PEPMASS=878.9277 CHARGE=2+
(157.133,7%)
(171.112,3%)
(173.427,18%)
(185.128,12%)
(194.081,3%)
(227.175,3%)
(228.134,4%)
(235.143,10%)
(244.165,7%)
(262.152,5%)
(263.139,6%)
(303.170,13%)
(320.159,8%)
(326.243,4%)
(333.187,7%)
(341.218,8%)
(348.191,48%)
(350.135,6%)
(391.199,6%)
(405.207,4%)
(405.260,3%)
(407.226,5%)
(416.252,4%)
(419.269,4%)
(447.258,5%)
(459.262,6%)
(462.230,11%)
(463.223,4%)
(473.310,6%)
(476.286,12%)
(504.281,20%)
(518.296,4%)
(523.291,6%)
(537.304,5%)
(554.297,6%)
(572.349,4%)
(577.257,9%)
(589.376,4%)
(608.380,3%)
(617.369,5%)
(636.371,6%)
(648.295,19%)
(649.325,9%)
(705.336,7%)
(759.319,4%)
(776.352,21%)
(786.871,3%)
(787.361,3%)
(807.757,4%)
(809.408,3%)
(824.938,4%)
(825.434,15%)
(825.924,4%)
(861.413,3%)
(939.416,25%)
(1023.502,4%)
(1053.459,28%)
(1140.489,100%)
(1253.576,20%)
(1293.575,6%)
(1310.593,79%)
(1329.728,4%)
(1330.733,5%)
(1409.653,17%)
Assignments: 262.152 is y2 | 333.187 is y3 | 462.230 is y4 | 577.257 is y5 | 648.295 is y6 | 776.352 is y7 | 939.416 is y8 | 1053.459 is y9 | 1140.489 is y10 | 1253.576 is y11 | 1310.593 is y12 | 1409.653 is y13 | 705.336 is y13++ | 786.871 is y14++ | 185.128 is b2 | 348.191 is b3 | 447.258 is b4 | 504.281 is b5 | 617.369 is b6 | 759.319 is y7-NH3 | 1293.575 is y12-NH3 | 157.133 is a2 | 476.286 is a5 | 171.112 is int GI | 235.143 is int YV-CO | 263.139 is int YV | 320.159 is int YVG
Leading candidate: ALYVGISNYQADEASR
Posterior probability: 0.99
PTMs: none; Formula: C76H117N21O27; Calculated monoisotopic mass: 1755.8428 Da; Explained intensity: 71%; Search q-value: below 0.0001; Neutral mass: 1755.841 Da; Order not shown by the fragments: A1-L2, S15-R16

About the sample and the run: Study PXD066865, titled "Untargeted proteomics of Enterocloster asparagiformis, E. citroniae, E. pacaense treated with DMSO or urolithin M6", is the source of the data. Sample conditions: material: cell lysate; treatment: vehicle (DMSO); time: 4 h. Proteins were subjected to digestion with trypsin. Analysis was carried out on Orbitrap Fusion.